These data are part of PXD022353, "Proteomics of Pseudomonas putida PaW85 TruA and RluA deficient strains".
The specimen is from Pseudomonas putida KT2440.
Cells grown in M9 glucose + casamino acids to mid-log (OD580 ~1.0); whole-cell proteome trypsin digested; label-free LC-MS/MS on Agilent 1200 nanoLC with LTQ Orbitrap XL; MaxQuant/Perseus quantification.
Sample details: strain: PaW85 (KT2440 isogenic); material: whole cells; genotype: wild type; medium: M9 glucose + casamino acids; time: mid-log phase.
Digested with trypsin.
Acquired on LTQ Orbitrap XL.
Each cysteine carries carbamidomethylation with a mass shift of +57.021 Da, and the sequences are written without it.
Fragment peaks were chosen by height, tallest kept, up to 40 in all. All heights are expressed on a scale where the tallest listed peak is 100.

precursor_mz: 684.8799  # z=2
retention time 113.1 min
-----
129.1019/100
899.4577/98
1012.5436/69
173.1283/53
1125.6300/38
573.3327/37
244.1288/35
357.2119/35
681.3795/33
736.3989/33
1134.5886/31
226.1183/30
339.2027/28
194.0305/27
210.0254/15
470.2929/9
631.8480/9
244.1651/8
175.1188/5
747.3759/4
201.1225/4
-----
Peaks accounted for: y1+ 175.1188, y5+ 573.3327, y6+ 736.3989, y7+ 899.4577, y8+ 1012.5436, y9+ 1125.6300, b2+ 244.1288, b3+ 357.2119, b4+ 470.2929, b2-H2O+ 226.1183, b3-H2O+ 339.2027, int TV-CO 173.1283, int TV 201.1225
Possible peptides:
1) DKLIYYPTVTR	firm, 99%
Formula: C64H101N15O18; Theoretical neutral mass: 1367.7449 Da; Backbone bonds with an ion: 6 of 10; From protein: Ferredoxin--NADP reductase (fpr-I, Q88MD5); Residues: 173-183; Protein's organism: Pseudomonas putida; Order taken from the database: D1-K2, P7-T10